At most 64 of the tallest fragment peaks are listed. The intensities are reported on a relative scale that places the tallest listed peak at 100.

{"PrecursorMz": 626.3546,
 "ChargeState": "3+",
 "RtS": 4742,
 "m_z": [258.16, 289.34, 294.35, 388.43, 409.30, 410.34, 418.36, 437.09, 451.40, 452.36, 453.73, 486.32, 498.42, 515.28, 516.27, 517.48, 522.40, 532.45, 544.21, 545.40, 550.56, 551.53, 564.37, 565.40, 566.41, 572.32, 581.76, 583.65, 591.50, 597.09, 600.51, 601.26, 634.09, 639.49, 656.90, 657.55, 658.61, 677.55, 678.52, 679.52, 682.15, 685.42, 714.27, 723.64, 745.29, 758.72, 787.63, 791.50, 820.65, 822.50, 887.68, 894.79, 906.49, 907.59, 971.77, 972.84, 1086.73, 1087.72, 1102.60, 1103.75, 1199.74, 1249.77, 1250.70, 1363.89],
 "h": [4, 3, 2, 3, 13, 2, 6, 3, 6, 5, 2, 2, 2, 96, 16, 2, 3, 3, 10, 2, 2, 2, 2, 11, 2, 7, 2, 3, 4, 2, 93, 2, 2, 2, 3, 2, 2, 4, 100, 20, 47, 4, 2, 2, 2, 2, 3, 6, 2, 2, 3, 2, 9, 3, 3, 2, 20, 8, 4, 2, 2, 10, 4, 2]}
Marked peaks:
y2 +NR 289.34
y3 +E 418.36
y4 +P 515.28
y4^2 258.16
y6 +YL 791.50
y7 +D 906.49
y7^2 453.73
y9 +PV 1102.60
y10 +P 1199.74
y10^2 600.51
y11^2 +L 656.90
b1 +[iTRAQ8plex]-F 452.36
b2 +I 565.40
b3 +L 678.52
b6 +PPV 971.77
b6^2 486.32
b7 +D 1086.73
b7^2 544.21
b8 +Y 1249.77
b9^2 +L 682.15
y10-18^2 591.50
y4+i 516.27
b2+i 566.41
b3+i 679.52
y7+i 907.59
b6+i 972.84
b7+i 1087.72
y9+i 1103.75
b8+i 1250.70
Best match: [iTRAQ8plex]-FILPPVDYLPENR, secure
Modified residues: an iTRAQ 8-plex tag on the N-terminus
Formula: C82[13C]7H137N20[15N]O23
Monoisotopic mass: 1876.0401 Da
Precursor mass error: +1.0 ppm
Matched intensity: 83%
Neutral mass: 1876.042 Da
Order taken from the database: P5-V6, N12-R13

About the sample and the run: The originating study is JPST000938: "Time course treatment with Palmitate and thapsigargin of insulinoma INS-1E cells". The sample comes from Rattus rattus. Recorded for this sample: material: INS-1E insulinoma cells; strain: INS-1E. enzyme=trypsin. Spectra were recorded on LTQ Orbitrap Velos using CID fragmentation. Fragment m/z values are accurate only to about 0.5.